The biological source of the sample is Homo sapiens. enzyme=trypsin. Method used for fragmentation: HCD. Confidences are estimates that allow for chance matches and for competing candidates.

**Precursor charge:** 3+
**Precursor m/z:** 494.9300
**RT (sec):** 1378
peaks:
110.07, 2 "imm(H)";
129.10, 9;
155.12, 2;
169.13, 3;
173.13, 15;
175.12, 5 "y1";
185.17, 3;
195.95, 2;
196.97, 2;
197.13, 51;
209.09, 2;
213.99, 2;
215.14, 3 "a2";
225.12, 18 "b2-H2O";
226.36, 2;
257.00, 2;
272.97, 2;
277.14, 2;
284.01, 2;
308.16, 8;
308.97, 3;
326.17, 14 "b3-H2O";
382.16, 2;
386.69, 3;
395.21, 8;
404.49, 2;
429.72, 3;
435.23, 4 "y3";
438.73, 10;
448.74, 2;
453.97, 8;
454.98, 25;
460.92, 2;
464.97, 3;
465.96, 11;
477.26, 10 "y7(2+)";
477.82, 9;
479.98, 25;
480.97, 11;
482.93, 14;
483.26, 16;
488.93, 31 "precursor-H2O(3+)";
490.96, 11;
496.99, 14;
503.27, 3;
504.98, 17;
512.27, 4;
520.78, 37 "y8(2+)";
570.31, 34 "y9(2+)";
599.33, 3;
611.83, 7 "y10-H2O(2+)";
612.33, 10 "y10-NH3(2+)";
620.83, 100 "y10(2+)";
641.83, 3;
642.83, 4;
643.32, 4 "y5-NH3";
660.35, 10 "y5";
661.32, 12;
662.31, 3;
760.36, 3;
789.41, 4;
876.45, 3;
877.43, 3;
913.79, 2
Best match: [Acetyl]-TVTVSHRPQPYR 90%
Modified residues: acetylation on the N-terminus
Monoisotopic mass: 1481.7739 Da
Precursor mass error: -3.9 ppm
Matched intensity: 45%
Bonds covered: 7 of 11
Observed mass: 1481.768 Da